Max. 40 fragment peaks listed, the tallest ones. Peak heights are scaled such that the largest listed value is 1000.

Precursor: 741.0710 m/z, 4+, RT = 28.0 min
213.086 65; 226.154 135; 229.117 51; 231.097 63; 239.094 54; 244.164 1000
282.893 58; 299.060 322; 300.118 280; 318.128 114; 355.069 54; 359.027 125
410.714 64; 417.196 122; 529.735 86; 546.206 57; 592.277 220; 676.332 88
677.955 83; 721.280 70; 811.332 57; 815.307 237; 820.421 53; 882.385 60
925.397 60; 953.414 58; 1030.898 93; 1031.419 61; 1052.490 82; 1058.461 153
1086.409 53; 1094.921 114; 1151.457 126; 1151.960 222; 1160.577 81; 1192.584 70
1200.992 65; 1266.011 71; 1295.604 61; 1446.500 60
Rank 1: STEVIENQENKEEEDEPGDNC[Carbamidomethyl]RDPK - 90%
Calculated monoisotopic mass: 2960.2578 Da; Precursor error: -1.0 ppm; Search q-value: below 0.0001; Neutral mass: 2960.255 Da
Matched peaks: 244.164 -> y2 +PK, 1058.461 -> y9, 529.735 -> y9^2, 811.332 -> y20^3, 318.128 -> b3 +STE, 417.196 -> b4 +V, 226.154 -> y2-18, 300.118 -> b3-18, 213.086 -> int DP, 229.117 -> int EV, 231.097 -> int TE, 546.206 -> int DNC[Carbamidomethyl]R

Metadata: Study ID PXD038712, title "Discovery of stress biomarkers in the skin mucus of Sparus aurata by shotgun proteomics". Taxon: Sparus aurata. Sample conditions: material: skin mucus; treatment: repeated net-handling. Protease: trypsin. These spectra were measured on Q Exactive.